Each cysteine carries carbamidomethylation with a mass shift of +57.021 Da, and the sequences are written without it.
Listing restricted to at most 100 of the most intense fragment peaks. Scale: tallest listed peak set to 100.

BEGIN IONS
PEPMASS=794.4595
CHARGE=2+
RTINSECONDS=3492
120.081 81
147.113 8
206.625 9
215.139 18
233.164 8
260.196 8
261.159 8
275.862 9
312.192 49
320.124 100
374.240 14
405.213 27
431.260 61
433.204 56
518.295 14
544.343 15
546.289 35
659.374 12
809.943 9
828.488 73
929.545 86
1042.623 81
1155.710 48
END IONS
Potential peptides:
1) GDFILLTGNLIGNLK, 99%
Modifications: none
Chemical formula: C73H122N18O21
Theoretical neutral mass: 1586.9032 Da
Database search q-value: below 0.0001
Species: Nezara viridula
Neutral mass: 1586.904 Da
Residues whose order the peaks leave open: G1-F3, G8-L10
Labelled peaks:
120.081: imm F
147.113: y1
215.139: int LT
233.164: int FI-CO
260.196: y2
261.159: int FI
320.124: b3
374.240: y3
405.213: a4
431.260: y4
433.204: b4
518.295: a5
544.343: y5
546.289: b5
659.374: b6
828.488: y8
929.545: y9
1042.623: y10
1155.710: y11

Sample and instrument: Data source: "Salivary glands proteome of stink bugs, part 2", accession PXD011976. In terms of species, the sample is from Nezara viridula. Conditions of this sample: material: salivary glands; sex and stage: mature female; extract: soluble protein extract, trypsin digest. The enzyme used for digestion was trypsin. Run on Q Exactive Plus.